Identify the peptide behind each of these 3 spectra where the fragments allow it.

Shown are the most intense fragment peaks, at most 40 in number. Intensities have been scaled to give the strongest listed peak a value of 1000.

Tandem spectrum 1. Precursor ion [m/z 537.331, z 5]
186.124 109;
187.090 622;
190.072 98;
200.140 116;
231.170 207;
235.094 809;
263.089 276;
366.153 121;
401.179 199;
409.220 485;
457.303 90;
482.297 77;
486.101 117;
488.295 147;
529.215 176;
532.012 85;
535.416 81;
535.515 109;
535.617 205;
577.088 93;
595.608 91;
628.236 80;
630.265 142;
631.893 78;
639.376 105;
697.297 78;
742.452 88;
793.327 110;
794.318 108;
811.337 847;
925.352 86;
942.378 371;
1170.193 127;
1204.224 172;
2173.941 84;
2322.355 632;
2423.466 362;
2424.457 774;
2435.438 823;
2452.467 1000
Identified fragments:
mz,ion
2452.467,b22
2435.438,b22-NH3
2424.457,a22
2322.355,b21-NH3
231.170,y2
1170.193,b21++
457.303,b9++
742.452,b20+++
Top hit: SGGKAKKKKWSKGKVRDKLNNLVL [60%]
Neutral mass: 2681.619 Da

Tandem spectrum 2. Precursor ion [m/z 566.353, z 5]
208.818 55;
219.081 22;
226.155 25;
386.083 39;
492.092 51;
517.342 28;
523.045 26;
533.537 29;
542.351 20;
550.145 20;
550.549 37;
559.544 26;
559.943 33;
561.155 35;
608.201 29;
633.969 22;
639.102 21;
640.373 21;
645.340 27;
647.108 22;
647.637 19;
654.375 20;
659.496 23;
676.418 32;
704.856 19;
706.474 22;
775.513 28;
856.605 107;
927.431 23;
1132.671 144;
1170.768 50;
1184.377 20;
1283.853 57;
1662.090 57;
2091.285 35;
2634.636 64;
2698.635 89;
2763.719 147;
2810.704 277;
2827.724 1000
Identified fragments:
mz,ion
2827.724,parent
856.605,y7
1662.090,y14
1283.853,y11
1170.768,y10
706.474,y12++
640.373,b10++
Top hit: KNKRILM[+15.9949]EHIHKLKADKARKKLL [90%]
Bond coverage: 6 of 22
Neutral mass: 2826.729 Da

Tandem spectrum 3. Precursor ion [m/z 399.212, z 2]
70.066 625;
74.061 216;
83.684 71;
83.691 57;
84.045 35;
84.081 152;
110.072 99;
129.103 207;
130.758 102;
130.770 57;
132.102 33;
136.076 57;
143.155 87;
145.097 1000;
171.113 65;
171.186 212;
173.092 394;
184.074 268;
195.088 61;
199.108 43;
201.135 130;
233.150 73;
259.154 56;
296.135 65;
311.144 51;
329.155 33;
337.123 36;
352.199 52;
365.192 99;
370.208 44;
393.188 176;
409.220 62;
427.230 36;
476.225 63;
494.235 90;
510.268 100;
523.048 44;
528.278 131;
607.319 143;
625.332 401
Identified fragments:
mz,ion
145.097,a2
70.066,immonium P
625.332,y6
173.092,b2
74.061,a1
393.188,internal PTGH
607.319,y6-H2O
528.278,y5
510.268,y5-H2O
110.072,immonium H
494.235,internal PTGHT
233.150,y2
296.135,internal TGH
171.113,internal PT-CO
409.220,y4-H2O
195.088,internal GH
352.199,y3-H2O
370.208,y3
199.108,internal PT
427.230,y4
132.102,y1
Top hit: TAPTGHTL [99%]
Bond coverage: 6 of 7
Neutral mass: 796.409 Da

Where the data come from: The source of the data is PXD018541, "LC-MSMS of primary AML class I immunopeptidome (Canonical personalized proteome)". The sample was prepared from Homo sapiens. The study sought tumor-specific antigens for an anti-leukemia vaccine by deep profiling of MHC class I-presented peptides from primary acute myeloid leukemia samples of 19 patients. Immunopeptidomes were searched against personalized canonical proteomes derived from each patient's RNA sequencing. One patient sample was expanded as a xenograft tumor in immunodeficient mice. Experimental condition: material: leukemic blasts; clinical group: acute myeloid leukemia; extract: MHC class I peptides. Take into account that no protease digestion was applied to these peptides. Instrument: Q Exactive HF.